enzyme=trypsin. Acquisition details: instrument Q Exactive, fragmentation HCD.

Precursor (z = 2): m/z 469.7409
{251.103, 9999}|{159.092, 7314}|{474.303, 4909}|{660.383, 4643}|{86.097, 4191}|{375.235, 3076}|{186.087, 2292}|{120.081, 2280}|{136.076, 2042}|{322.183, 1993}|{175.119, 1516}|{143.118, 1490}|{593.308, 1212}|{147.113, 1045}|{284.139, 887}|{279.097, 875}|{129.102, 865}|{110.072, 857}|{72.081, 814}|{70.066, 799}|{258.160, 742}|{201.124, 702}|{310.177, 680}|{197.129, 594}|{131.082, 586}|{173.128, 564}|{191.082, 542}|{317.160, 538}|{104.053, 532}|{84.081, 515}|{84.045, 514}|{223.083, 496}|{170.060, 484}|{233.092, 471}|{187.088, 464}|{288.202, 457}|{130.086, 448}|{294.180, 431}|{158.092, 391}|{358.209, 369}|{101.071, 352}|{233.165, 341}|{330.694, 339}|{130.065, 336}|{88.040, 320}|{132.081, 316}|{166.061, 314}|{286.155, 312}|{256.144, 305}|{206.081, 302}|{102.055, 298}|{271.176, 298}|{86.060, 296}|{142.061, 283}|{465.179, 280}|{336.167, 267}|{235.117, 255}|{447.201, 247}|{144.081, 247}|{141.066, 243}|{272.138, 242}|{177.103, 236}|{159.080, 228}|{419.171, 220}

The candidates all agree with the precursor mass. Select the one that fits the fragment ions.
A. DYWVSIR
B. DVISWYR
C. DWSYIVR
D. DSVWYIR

DYWVSIR, labeled A.

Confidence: 95%
What each peak is: 72.08 Imm-V, 86.10 Imm-L/I, 88.04 a1, 136.08 Imm-Y, 158.09 y1-NH3, 159.09 Imm-W, 173.13 int(SI-CO), 175.12 y1, 201.12 int(SI), 251.10 a2, 258.16 int(WV-CO), 271.18 y2-NH3, 279.10 b2, 286.16 int(WV), 288.20 y2, 322.18 y5-NH3 2+, 330.69 y5 2+, 358.21 y3-NH3, 375.24 y3, 465.18 b3, 474.30 y4, 660.38 y5